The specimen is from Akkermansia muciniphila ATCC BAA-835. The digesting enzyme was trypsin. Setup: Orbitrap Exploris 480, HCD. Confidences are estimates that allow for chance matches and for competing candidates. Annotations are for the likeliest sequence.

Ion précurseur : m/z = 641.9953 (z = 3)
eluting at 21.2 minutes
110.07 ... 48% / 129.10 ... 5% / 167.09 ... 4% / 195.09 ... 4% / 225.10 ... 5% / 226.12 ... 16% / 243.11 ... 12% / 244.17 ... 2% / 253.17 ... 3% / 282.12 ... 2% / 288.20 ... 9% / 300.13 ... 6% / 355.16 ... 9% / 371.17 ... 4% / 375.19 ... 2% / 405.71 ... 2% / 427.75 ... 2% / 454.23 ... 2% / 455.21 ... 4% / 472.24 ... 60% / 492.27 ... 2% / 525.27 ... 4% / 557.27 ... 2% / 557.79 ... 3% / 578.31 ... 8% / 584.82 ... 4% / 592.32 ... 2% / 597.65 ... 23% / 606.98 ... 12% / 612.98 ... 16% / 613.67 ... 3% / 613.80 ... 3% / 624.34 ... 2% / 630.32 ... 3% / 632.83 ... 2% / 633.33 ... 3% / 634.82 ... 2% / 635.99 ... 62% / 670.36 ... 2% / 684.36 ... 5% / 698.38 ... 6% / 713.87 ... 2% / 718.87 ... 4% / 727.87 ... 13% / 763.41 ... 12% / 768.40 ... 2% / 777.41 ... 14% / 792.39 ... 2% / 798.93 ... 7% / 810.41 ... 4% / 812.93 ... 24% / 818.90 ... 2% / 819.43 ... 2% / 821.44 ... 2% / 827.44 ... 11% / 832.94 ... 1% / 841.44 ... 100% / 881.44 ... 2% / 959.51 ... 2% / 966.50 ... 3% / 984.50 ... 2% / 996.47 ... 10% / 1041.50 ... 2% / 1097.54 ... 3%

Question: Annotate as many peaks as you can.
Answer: 243.11 (y(2)), 300.13 (y(3)), 371.17 (y(4)), 557.27 (y(6)), 810.41 (y(9)), 405.71 (y(9)²⁺), 613.80 (y(12)²⁺), 698.38 (b(6)), 427.75 (b(7)²⁺), 492.27 (b(8)²⁺), 557.79 (b(9)²⁺), 634.82 (b(11)²⁺), 684.36 (b(12)²⁺), 727.87 (b(13)²⁺), 777.41 (b(14)²⁺), 812.93 (b(15)²⁺), 841.44 (b(16)²⁺), 225.10 (y(2)-H2O), 282.12 (y(3)-H2O), 792.39 (y(9)-H2O), 253.17 (b(2)-NH3), 966.50 (b(8)-NH3), 1097.54 (b(9)-NH3), 718.87 (b(13)-H2O²⁺), 768.40 (b(14)-H2O²⁺), 635.99 (precursor-H2O³⁺), 167.09 (int GH-CO), 195.09 (int GH), 110.07 (imm H)

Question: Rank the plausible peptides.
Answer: {"IRAELDREMPGVSVAGHS": "99%"}

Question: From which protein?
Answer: Sodium/hydrogen exchanger (Amuc_0711, B2UQ13), residues 564 to 581.

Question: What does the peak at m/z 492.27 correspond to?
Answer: It is b(8)²⁺ at m/z 492.27: the first 8 residues (IRAELDRE), charge 2+.

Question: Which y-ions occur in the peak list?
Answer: y2, y3, y4, y6, y9 and y12.